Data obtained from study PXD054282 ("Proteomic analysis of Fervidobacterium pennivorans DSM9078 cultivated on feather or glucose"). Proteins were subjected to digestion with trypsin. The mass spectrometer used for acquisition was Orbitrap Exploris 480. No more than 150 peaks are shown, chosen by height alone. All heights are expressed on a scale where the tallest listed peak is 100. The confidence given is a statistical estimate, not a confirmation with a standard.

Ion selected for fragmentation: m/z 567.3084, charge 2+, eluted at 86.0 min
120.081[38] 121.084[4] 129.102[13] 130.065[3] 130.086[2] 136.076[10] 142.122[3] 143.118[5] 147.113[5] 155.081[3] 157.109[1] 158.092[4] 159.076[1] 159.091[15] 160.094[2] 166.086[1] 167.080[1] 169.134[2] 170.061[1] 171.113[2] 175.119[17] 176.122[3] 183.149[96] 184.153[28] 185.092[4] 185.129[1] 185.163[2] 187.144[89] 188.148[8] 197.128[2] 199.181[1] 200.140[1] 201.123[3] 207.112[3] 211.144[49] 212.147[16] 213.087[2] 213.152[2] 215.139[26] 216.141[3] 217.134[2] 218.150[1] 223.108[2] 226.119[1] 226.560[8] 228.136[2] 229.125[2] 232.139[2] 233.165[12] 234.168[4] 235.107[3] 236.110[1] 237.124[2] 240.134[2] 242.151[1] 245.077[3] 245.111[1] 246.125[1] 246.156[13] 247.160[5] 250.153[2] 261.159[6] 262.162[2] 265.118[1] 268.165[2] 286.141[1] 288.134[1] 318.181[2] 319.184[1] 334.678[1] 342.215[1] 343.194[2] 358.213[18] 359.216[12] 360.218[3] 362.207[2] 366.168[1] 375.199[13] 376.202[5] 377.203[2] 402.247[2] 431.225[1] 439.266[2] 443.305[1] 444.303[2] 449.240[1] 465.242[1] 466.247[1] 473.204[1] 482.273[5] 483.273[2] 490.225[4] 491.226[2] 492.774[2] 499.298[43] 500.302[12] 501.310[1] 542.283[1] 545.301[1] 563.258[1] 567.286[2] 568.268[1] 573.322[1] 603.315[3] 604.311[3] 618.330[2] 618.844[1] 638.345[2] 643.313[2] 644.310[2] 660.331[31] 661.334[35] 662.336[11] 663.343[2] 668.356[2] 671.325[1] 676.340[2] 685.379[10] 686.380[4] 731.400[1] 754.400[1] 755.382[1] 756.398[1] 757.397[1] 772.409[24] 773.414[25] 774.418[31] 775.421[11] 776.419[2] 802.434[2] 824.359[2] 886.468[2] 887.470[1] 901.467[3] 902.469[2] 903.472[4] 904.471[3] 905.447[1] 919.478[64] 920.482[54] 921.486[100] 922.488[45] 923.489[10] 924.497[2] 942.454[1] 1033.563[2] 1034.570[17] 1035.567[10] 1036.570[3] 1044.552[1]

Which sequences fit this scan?
TIFSWPGLGR, very high

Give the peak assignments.
- y1, 175.119
- y2, 232.139
- y4, 402.247
- y5, 499.298
- y5 2+, 250.153
- y6, 685.379
- y6 2+, 343.194
- y7, 772.409
- y8, 919.478
- b2, 215.139
- b3, 362.207
- b4, 449.240
- y1-H2O, 157.109
- y1-NH3, 158.092
- y5-NH3, 482.273
- y6-NH3, 668.356
- y6-NH3 2+, 334.678
- y7-H2O, 754.400
- y7-NH3, 755.382
- y8-H2O, 901.467
- b2-H2O, 197.128
- b4-H2O, 431.225
- a2, 187.144
- internal-GLG, 228.136
- internal-PGL, 268.165
- imm. F, 120.081
- imm. W, 159.091
- imm. F isotope, 121.084
- imm. W isotope, 160.094
- y1 isotope, 176.122
- a2 isotope, 188.148
- b2 isotope, 216.141
- y5-NH3 isotope, 483.273
- y5 isotope, 500.302
- y5 2nd isotope, 501.310
- y6 isotope, 686.380
- y8-H2O isotope, 902.469
- y8 isotope, 920.482

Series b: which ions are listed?
b2, b3 and b4.

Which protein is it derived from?
ABC-type dipeptide/oligopeptide/nickel transport system, permease component (Ferpe_1838, H9UEE6), residues 266 to 275.